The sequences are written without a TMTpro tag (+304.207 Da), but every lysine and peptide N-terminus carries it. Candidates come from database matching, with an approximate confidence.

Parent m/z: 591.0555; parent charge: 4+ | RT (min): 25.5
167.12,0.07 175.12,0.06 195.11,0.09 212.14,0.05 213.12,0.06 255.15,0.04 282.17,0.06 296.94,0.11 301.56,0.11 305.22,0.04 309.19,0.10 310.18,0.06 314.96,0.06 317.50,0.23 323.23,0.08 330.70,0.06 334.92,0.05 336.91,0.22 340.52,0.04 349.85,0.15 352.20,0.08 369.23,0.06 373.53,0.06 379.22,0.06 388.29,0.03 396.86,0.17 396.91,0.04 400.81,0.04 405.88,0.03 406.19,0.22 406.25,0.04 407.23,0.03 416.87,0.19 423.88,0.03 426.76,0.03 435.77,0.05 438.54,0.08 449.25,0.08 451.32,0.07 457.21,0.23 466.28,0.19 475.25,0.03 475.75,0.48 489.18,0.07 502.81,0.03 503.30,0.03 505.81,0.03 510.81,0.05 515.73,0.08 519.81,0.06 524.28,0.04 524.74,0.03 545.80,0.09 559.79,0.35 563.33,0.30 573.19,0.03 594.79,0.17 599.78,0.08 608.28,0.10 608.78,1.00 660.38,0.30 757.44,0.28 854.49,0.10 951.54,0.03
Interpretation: RRS(ph)PS(ph)PAPPPPPPPPPPR (very high)
PTMs: phosphorylation on S3 and phosphorylation on S5
Bond coverage: 11 of 17
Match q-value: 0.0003
Source protein: Serine/arginine repetitive matrix protein 1 (Srrm1, Q52KI8)
Protein positions: 570-587
Protein's organism: Mus musculus
Neutral mass: 2360.193 Da
Stretches of unproven order: R1-S5, P6-A7
Peak annotations: y1 (175.12), y3 (369.23), y4 (466.28), y5 (563.33), y5++ (282.17), y6 (660.38), y6++ (330.70), y7 (757.44), y7++ (379.22), y8 (854.49), y9 (951.54), b5++ (524.74), b7++ (608.78), b7+++ (406.19), b8+++ (438.54), y2-NH3 (255.15), y3-NH3 (352.20), y4-NH3 (449.25), b5-H3PO4++ (475.75), b5-H2O++ (515.73), b6-H3PO4++ (524.28), b7-H3PO4++ (559.79), b7-H2O++ (599.78), int. PP-CO (167.12), int. PP (195.11), cleaved tag (305.22)

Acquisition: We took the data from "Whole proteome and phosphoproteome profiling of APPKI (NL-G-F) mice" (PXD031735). Taxonomy: Mus musculus. Sample details: material: brain. Digestion: trypsin. Instrument: Q Exactive HF, HCD.